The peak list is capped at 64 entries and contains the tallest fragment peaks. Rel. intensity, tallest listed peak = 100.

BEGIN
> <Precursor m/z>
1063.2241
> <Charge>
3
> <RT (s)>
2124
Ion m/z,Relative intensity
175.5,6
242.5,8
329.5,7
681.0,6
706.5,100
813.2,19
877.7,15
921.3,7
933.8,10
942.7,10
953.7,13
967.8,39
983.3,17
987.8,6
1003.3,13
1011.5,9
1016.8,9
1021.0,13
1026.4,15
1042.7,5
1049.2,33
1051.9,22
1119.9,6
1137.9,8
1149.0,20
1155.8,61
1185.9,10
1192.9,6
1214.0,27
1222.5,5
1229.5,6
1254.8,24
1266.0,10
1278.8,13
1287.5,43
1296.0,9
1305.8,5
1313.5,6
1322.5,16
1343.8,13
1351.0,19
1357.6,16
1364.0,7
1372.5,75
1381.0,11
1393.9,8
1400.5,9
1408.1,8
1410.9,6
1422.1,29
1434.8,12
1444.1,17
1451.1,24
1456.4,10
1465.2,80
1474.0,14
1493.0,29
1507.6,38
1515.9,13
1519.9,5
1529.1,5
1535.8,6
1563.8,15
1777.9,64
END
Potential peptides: {"IQSVGLFMGSEREEVDRVPAGNIASVTGLR": "99%"}
Mods: none; Formula: C136H227N41O45S; Share of listed intensity explained: 37%; Cleavages seen: 15 of 29; Observed mass: 3186.650 Da; Residues whose order the peaks leave open: I1-Q2, S3-V4, G5-L6, M8-R12, V15-D16, P19-A20, G21-A24, V26-G28
Matched peaks: 813.2 -> y16²⁺; 877.7 -> y17²⁺; 921.3 -> y26³⁺; 967.8 -> b17²⁺ or b28³⁺; 983.3 -> y28³⁺; 987.8 -> y10; 1155.8 -> y12; 1222.5 -> y23²⁺; 1254.8 -> y13; 1278.8 -> b24²⁺; 1296.0 -> y24²⁺; 1305.8 -> b12; 1322.5 -> b25²⁺; 1381.0 -> y26²⁺; 1393.9 -> y14-NH3; 1410.9 -> y14; 1434.8 -> b13; 1451.1 -> b28²⁺; 1474.0 -> y28²⁺; 1507.6 -> b29²⁺; 1529.1 -> y29-H2O²⁺; 1535.8 -> a14; 1563.8 -> b14; 1777.9 -> b16

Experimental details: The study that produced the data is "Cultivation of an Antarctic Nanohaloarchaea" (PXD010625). Sample details: run type: fraction series; organism: Candidatus Nanohaloarchaeum antarcticus with Halorubrum lacusprofundi (enrichment co-culture); material: cells (whole cell protein extract); extract: SDS-PAGE gel slice, in-gel trypsin digest; fraction: gel slice 95-175 kDa. The protease used was trypsin. The measurements were made on Orbitrap Fusion Lumos. Fragment tolerance: 0.5 m/z.